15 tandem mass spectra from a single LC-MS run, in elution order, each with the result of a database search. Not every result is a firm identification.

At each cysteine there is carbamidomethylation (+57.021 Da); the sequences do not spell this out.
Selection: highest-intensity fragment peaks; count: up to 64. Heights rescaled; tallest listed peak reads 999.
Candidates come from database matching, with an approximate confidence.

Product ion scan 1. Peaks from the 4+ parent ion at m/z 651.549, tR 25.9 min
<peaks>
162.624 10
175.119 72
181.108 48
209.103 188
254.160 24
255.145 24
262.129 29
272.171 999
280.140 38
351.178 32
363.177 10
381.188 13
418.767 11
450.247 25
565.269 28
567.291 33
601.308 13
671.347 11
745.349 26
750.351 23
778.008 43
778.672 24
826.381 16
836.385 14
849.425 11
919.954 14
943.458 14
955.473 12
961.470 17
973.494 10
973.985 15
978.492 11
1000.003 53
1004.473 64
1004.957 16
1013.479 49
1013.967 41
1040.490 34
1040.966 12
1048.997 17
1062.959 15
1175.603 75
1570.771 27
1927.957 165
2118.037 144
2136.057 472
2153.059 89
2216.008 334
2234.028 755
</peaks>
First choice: HAAAVDNAVTRS(+79.97)PSIDS(+79.97)VHKDPR
Match probability: 35%
Could also be: HAAAVDNAVTRS(+79.97)PS(+79.97)IDSVHKDPR, 30%; HAAAVDNAVT(+79.97)RS(+79.97)PSIDSVHKDPR, 10%; HAAAVDNAVTRSPS(+79.97)IDS(+79.97)VHKDPR, 5%
Too few site-determining ions to place the modification firmly.
Fragment matches (best match): 272.17: y2, 2234.03: b21-H3PO4, 209.10: b2, 1175.60: b12-H3PO4, 175.12: y1, 181.11: a2, 778.01: b21^3, 280.14: b3, 351.18: b4, 262.13: b3-H2O, 565.27: b6, 450.25: b5, 255.15: y2-NH3, 254.16: y2-H2O, 750.35: b8, 381.19: internal-HKD, 849.43: b9

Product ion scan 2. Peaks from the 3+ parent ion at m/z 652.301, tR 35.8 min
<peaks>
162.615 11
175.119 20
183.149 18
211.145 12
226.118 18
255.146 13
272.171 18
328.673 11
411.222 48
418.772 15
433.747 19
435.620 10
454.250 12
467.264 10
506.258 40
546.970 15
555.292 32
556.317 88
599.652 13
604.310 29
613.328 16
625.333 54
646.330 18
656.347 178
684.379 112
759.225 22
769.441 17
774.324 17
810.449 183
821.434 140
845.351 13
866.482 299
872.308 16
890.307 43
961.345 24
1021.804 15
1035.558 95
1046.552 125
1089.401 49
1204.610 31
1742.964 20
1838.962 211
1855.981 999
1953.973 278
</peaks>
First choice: KS(+79.97)SM(+15.99)CSLAQPLTTAAHR
Match probability: 55%
Could also be: KSS(+79.97)M(+15.99)CSLAQPLTTAAHR, 35%; KSSM(+15.99)CS(+79.97)LAQPLTTAAHR, 10%
Too few site-determining ions to place the modification firmly.
Fragment matches (best match): 866.48: y8, 656.35: y6, 1089.40: b9, 890.31: b7, 555.29: y5, 961.35: b8, 759.23: b6-H2O, 175.12: y1, 433.75: y8^2, 769.44: y7, 872.31: b7-H2O, 454.25: y4, 328.67: y6^2

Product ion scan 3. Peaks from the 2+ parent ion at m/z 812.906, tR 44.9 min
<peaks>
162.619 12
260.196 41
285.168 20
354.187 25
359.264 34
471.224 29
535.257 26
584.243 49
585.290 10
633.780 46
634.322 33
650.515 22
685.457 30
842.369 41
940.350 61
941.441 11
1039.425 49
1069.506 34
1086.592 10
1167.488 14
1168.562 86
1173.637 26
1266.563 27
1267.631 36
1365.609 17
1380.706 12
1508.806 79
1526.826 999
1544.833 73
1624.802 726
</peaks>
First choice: RQS(+79.97)SSAQDVQVVLK
Match probability: 85%
Could also be: RQSSS(+79.97)AQDVQVVLK, 5%; RQSS(+79.97)SAQDVQVVLK, 5%
Too few site-determining ions to place the modification firmly.
Cleavages seen: 7 of 13
Fragment matches (best match): 1624.80: precursor, 1168.56: b11-H3PO4, 940.35: b8, 584.24: b10^2, 1039.43: b9, 633.78: b11^2, 260.20: y2, 842.37: b8-H3PO4, 1267.63: b12-H3PO4, 1069.51: b10-H3PO4, 359.26: y3, 634.32: b12-H3PO4^2, 685.46: y6, 471.22: b9-H3PO4^2, 1266.56: b11, 535.26: b10-H3PO4^2, 1173.64: y11, 354.19: b3-H3PO4, 285.17: b2, 1365.61: b12, 1167.49: b10, 1380.71: b13-H3PO4, 941.44: b9-H3PO4

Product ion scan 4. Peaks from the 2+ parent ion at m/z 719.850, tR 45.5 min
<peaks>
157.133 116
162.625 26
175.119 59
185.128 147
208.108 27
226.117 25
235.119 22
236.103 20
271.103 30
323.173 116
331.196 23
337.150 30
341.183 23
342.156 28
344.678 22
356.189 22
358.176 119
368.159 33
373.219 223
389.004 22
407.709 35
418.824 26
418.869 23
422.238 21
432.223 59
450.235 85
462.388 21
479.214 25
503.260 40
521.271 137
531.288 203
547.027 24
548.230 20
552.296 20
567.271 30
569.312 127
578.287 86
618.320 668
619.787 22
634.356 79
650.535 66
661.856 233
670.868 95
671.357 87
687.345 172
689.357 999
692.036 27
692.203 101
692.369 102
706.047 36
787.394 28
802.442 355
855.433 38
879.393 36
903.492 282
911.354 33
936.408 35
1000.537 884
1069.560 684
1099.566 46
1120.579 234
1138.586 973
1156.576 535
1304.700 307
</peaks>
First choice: LASS(+79.97)PTLASGTPTR
Match probability: 95%
Cleavages seen: 9 of 13
Fragment matches: 689.36: y7, 1000.54: y10, 1069.56: y11-H3PO4, 618.32: y6, 802.44: y8, 903.49: y9, 373.22: y3, 531.29: y5, 185.13: b2, 157.13: a2, 175.12: y1, 341.18: b4-H3PO4, 356.19: y3-NH3

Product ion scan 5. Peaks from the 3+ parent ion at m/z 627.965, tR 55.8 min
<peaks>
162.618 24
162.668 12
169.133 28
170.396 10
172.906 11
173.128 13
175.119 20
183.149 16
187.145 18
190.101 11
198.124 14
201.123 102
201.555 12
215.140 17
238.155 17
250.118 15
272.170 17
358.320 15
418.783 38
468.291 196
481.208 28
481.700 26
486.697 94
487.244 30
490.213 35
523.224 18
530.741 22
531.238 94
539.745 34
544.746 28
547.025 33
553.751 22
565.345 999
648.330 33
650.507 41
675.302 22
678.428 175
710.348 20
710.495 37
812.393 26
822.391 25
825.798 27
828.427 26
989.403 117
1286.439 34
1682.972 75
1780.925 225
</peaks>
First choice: QQHSSGSES(+79.97)PVLPPVPR
Match probability: 70%
Could also be: QQHSS(+79.97)GSESPVLPPVPR, 10%; QQHSSGS(+79.97)ESPVLPPVPR, 10%
Too few site-determining ions to place the modification firmly.
Fragment matches (best match): 565.35: y5, 468.29: y4, 678.43: y6, 481.21: b4, 828.43: y16-H3PO4^2, 553.75: b11-H3PO4^2, 175.12: y1, 272.17: y2

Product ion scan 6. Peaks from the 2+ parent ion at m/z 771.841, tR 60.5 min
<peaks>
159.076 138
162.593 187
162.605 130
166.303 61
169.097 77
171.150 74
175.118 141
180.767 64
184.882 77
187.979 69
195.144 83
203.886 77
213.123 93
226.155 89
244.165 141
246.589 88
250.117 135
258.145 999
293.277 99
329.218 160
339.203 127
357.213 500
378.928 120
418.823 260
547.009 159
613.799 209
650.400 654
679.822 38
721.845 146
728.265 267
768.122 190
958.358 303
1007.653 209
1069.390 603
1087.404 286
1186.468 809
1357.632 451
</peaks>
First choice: TGVVVETEGDMT(+79.97)PK
Match probability: 98%
Cleavages seen: 7 of 13
Fragment matches: 258.15: b3, 1186.47: y10, 1069.39: y9-H2O, 357.21: b4, 958.36: y8, 1087.40: y9, 728.27: y6, 329.22: a4, 244.17: y2, 159.08: b2, 339.20: b4-H2O, 226.16: y2-H2O

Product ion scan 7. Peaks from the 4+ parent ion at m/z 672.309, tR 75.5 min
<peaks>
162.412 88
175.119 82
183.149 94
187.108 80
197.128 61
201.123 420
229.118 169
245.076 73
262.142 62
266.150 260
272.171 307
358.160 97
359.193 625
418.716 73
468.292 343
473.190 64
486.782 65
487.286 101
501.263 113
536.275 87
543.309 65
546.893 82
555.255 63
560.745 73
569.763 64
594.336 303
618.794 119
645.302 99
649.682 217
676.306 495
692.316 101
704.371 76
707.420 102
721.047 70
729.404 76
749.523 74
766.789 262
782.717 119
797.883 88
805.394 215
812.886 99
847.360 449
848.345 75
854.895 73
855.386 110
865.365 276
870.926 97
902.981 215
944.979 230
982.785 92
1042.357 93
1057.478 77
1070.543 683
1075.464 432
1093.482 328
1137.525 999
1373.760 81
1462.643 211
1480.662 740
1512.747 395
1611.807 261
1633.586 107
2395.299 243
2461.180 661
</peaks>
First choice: ESGKGGFSDLDLEDVGNDNSYKPDK
Match probability: 90%
Cleavages seen: 11 of 24
Fragment matches: 1137.53: y10, 1480.66: y13, 359.19: y3, 676.31: y12^2, 847.36: b24^3, 1075.46: b11-H2O, 1093.48: b11, 865.37: b9, 1462.64: y13-H2O, 618.79: y11^2, 487.29: y4, 645.30: b7-H2O, 358.16: internal-DLE, 848.35: b9-NH3, 854.90: y15^2, 560.75: y10-NH3^2, 473.19: internal-DLED, 262.14: y2

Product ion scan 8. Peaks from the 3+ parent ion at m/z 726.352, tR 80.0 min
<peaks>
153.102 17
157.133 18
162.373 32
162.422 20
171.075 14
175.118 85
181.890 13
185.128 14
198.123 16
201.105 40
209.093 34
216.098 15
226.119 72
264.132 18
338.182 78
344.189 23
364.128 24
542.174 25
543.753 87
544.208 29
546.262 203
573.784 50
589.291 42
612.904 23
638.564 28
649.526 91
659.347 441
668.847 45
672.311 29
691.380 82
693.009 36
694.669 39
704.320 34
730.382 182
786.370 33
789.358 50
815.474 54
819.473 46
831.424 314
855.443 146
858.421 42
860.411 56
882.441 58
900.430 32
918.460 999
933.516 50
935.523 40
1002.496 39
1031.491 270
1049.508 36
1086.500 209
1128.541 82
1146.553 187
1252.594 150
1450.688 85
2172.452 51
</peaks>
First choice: NKPVS(+79.97)PTINPMSTALQNER
Match probability: 85%
Could also be: NKPVSPT(+79.97)INPMSTALQNER, 10%
Too few site-determining ions to place the modification firmly.
Cleavages seen: 8 of 18
Fragment matches (best match): 918.46: y8, 659.35: y5, 831.42: y7, 1031.49: b9, 546.26: y4, 1146.55: y10, 730.38: y6, 175.12: y1, 1128.54: b10, 226.12: b2-NH3, 933.52: b9-H3PO4, 573.78: y10^2, 819.47: b8-H3PO4, 1049.51: y9, 364.13: internal-PVS(+79.97), 157.13: internal-AL-CO, 185.13: internal-AL

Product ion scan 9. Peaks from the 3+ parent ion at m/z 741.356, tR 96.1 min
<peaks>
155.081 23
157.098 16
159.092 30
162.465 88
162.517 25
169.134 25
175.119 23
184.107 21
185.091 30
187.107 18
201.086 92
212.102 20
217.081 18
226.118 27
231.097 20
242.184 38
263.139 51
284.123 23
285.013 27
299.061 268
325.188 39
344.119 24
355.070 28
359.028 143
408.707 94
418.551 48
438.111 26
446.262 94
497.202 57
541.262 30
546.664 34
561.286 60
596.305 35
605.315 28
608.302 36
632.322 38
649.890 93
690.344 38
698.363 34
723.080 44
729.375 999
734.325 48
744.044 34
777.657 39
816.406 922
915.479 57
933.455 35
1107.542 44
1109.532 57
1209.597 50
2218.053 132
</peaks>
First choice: KLPGGLS(+79.97)VDTDGSVSPADGLEK
Match probability: 45%
Could also be: KLPGGLSVDT(+79.97)DGSVSPADGLEK, 30%; KLPGGLSVDTDGS(+79.97)VSPADGLEK, 10%
Too few site-determining ions to place the modification firmly.
Fragment matches (best match): 729.38: y7, 816.41: y8, 408.71: y8^2, 446.26: y4, 561.29: y5, 915.48: y9, 1209.60: b13-H3PO4, 325.19: internal-LPGG, 242.18: b2, 632.32: y6, 698.36: b15-H3PO4^2, 185.09: internal-SP, 284.12: internal-PAD, 155.08: internal-PG, 212.10: internal-PGG, 187.11: internal-SV, 217.08: internal-DT, 157.10: internal-SP-CO

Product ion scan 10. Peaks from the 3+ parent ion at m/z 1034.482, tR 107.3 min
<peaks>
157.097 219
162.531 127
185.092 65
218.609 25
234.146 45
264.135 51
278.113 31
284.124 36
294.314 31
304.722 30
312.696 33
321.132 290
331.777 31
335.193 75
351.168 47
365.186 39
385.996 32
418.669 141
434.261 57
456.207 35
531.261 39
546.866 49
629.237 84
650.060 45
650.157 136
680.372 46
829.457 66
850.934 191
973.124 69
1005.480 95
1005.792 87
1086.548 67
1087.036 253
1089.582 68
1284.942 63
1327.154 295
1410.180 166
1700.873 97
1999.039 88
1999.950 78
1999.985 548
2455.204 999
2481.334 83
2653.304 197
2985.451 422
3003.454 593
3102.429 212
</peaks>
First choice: SPPS(+79.97)PTPADTAPAMPEDNRPSTWALVTSK
Match probability: 85%
Cleavages seen: 11 of 28
Fragment matches: 2455.20: y23, 1999.99: y18, 1327.15: y25^2, 157.10: a2, 2653.30: y25, 850.93: y15^2, 1410.18: y27-H3PO4^2, 1700.87: y15, 629.24: b6-H2O, 335.19: y3, 973.12: y27^3, 1089.58: y10, 1086.55: y20^2, 185.09: b2, 434.26: y4, 264.14: b3-H2O, 351.17: b4-H3PO4, 680.37: y12^2, 234.15: y2, 284.12: internal-PAD, 456.21: internal-PADTA

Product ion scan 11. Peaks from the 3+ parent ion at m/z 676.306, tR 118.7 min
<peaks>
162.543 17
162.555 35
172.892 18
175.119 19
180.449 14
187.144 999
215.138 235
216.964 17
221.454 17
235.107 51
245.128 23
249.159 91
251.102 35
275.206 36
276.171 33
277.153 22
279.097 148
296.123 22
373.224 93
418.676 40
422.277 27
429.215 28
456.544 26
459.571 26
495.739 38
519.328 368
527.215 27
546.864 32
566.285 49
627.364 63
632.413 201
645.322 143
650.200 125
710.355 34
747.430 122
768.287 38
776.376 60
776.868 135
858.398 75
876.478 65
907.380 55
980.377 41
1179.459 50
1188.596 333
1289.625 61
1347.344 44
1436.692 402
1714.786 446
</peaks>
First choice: TLYDFTGS(+79.97)DAEDLPFKK
Match probability: 98%
Cleavages seen: 7 of 16
Fragment matches: 187.14: a2, 1714.79: y15-H3PO4, 1436.69: y13-H3PO4, 519.33: y4, 1188.60: y11-H3PO4, 215.14: b2, 632.41: y5, 279.10: internal-YD, 645.32: y12-H3PO4^2, 747.43: y6, 373.22: internal-PFK, 249.16: internal-LY-CO, 876.48: y7, 1289.63: y12-H3PO4, 776.38: y14-H3PO4^2, 566.29: y10-H3PO4^2, 275.21: y2, 251.10: internal-YD-CO, 276.17: internal-FK, 527.22: internal-YDFT, 422.28: y3, 245.13: internal-PF, 277.15: internal-LY

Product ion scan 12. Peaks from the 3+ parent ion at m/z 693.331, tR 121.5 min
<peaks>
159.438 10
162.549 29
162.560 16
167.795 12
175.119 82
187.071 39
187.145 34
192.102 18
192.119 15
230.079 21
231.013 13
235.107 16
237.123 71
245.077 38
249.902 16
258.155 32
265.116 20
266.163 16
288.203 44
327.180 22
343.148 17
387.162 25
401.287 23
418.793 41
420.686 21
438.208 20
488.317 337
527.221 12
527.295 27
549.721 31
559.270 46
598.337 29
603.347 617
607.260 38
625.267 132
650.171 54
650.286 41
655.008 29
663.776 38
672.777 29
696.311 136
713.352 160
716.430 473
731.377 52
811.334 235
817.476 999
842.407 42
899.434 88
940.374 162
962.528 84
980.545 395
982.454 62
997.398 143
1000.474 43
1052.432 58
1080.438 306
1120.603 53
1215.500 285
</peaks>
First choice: RTS(+79.97)SIADEGTYTLDSIIR
Match probability: 80%
Could also be: RTSS(+79.97)IADEGTYTLDSIIR, 15%
Too few site-determining ions to place the modification firmly.
Fragment matches (best match): 817.48: y7, 603.35: y5, 716.43: y6, 980.55: y8, 488.32: y4, 1080.44: b10-H2O, 811.33: b7, 940.37: b8, 713.35: b7-H3PO4, 997.40: b9, 696.31: b6, 625.27: b5, 962.53: y8-H2O, 175.12: y1, 237.12: internal-TY-CO, 1120.60: y10-H2O, 288.20: y2, 1000.47: b10-H3PO4, 842.41: b8-H3PO4, 187.07: internal-AD, 245.08: internal-DE, 607.26: b5-H2O, 258.16: b2, 549.72: b10^2, 598.34: b6-H3PO4, 672.78: b12-H2O^2, 527.30: b5-H3PO4, 401.29: y3, 327.18: b3-H3PO4, 265.12: internal-TY

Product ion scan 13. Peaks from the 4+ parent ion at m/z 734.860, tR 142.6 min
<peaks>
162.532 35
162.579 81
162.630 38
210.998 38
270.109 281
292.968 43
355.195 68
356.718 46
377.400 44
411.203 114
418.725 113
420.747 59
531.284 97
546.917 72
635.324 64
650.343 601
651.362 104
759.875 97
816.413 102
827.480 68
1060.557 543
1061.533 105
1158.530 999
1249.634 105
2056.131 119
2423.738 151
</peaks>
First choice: GIKDDEHIVLEPGDLFPPFS(+79.97)PPPSPR
Match probability: 45%
Could also be: GIKDDEHIVLEPGDLFPPFSPPPS(+79.97)PR, 15%
Too few site-determining ions to place the modification firmly.
Fragment matches (best match): 1158.53: y10, 270.11: internal-PGD, 1249.63: b11, 816.41: b15^2, 759.88: b14^2

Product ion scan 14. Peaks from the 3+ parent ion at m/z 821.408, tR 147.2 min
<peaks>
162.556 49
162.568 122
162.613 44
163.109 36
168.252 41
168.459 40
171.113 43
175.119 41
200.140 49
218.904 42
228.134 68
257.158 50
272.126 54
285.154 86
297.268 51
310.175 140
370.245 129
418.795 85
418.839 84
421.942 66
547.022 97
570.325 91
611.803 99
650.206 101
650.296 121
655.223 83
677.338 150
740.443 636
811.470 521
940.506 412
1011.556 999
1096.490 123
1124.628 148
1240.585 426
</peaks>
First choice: GLGGIKPS(+79.97)MSDTNLAEAGLFLYK
Match probability: 45%
Could also be: GLGGIKPSMS(+79.97)DTNLAEAGLFLYK, 40%; GLGGIKPSMSDT(+79.97)NLAEAGLFLYK, 5%
Too few site-determining ions to place the modification firmly.
Fragment matches (best match): 1011.56: y9, 740.44: y6, 811.47: y7, 1240.59: b13-H3PO4, 940.51: y8, 677.34: b14-H3PO4^2, 1124.63: y10, 310.18: y2, 570.33: y4, 285.15: b4, 228.13: b3, 257.16: a4, 200.14: a3, 171.11: b2

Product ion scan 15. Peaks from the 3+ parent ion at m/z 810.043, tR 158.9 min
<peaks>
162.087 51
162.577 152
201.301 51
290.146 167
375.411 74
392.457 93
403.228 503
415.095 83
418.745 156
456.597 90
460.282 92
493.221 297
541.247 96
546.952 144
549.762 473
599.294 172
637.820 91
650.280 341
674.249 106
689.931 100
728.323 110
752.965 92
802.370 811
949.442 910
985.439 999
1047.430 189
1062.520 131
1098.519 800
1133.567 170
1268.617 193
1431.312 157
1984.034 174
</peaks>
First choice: NIAHYEEQLVALFGS(+79.97)SADLRD
Match probability: 55%
Could also be: NIAHYEEQLVALFGSS(+79.97)ADLRD, 40%
Too few site-determining ions to place the modification firmly.
Fragment matches (best match): 985.44: b8, 949.44: y9-H3PO4, 802.37: y8-H3PO4, 1098.52: b9, 403.23: y3, 549.76: b9^2, 493.22: b8^2, 1268.62: b11, 1047.43: y9, 599.29: b5, 1133.57: y11-H3PO4, 290.15: y2, 1062.52: y10-H3PO4, 728.32: b6, 541.25: b9-NH3^2

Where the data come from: The specimen is from Carassius carassius. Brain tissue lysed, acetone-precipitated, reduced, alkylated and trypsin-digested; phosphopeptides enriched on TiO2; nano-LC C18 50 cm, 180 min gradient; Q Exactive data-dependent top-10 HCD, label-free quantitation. Conditions of this sample: material: brain; extract: phosphopeptides (TiO2 enrichment). Peptides were produced with trypsin as the protease. MS used: Q Exactive.